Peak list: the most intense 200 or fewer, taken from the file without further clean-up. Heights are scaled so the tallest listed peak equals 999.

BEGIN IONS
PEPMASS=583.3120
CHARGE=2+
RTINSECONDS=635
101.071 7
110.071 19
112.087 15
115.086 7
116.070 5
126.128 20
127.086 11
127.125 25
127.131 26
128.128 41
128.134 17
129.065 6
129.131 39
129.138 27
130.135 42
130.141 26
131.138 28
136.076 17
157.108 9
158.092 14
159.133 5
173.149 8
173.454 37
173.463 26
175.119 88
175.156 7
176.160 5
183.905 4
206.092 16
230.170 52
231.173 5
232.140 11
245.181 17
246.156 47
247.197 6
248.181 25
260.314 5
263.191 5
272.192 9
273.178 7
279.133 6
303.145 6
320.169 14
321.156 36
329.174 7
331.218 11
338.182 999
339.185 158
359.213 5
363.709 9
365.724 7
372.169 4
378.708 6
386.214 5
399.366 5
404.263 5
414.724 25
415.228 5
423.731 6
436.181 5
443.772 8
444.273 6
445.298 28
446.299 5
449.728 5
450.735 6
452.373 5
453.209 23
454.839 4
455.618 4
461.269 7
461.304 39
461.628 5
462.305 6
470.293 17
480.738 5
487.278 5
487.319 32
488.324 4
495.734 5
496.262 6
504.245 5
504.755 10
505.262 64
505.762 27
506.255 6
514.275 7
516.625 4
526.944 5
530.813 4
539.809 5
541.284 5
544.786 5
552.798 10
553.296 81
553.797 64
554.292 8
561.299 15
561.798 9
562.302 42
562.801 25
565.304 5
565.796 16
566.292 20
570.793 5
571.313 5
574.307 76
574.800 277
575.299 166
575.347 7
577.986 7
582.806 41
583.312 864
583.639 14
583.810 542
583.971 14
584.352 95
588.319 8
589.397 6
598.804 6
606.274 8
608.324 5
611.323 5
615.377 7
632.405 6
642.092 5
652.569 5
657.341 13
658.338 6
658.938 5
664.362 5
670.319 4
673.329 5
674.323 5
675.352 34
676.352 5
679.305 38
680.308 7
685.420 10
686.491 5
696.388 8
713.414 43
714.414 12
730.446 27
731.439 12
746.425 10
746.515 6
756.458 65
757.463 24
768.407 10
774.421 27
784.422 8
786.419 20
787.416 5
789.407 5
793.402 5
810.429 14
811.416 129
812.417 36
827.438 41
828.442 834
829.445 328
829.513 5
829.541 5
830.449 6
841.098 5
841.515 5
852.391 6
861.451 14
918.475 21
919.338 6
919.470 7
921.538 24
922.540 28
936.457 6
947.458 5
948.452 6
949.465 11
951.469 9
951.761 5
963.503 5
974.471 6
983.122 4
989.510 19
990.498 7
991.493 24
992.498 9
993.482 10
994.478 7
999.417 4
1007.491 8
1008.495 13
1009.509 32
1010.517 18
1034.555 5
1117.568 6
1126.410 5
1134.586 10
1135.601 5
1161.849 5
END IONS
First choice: [TMT6plex]-TRPEDYR
Probability correct: 0.95
Theoretical neutral mass: 1164.6090 Da
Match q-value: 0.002
Protein match: Conserved oligomeric Golgi complex subunit 7 (COG7, P83436)
Residues: 742-748
Taxon: Homo sapiens
Neutral mass: 1164.609 Da
Matched peaks: 112.087 -> imm(R-17), 126.128 -> tag reporter, 127.125 -> tag reporter, 127.131 -> tag reporter, 128.128 -> tag reporter, 128.134 -> tag reporter, 129.131 -> tag reporter, 129.138 -> tag reporter, 130.135 -> tag reporter, 130.141 -> tag reporter, 131.138 -> tag reporter, 136.076 -> imm(Y), 157.108 -> y1-18, 158.092 -> y1-17, 175.119 -> y1, 230.170 -> intact tag, 231.173 -> intact tag isotope, 320.169 -> y2-18, 321.156 -> y2-17, 331.218 -> b1, 338.182 -> y2, 339.185 -> y2 isotope, 414.724 -> b5^2+, 415.228 -> b5^2+ isotope, 436.181 -> y3-17, 453.209 -> y3, 470.293 -> b2-17, 487.319 -> b2, 488.324 -> b2 isotope, 574.307 -> p-18^2+, 574.800 -> p-17^2+, 575.299 -> p-17^2+ isotope, 583.312 -> p^2+, 583.810 -> p^2+ isotope, 679.305 -> y5, 680.308 -> y5 isotope, 685.420 -> a4, 696.388 -> b4-17, 713.414 -> b4, 714.414 -> b4 isotope, 810.429 -> b5-18, 811.416 -> b5-17, 812.417 -> b5-17 isotope, 828.442 -> b5, 829.445 -> b5 isotope, 830.449 -> b5 2nd isotope, 974.471 -> b6-17

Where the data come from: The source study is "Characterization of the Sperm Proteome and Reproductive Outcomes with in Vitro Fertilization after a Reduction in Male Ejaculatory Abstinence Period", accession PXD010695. Sample source (organism): Homo sapiens. Conditions of this sample: material: sperm from semen; clinical group: normal. Digested with trypsin. Acquisition: HCD on Orbitrap Fusion.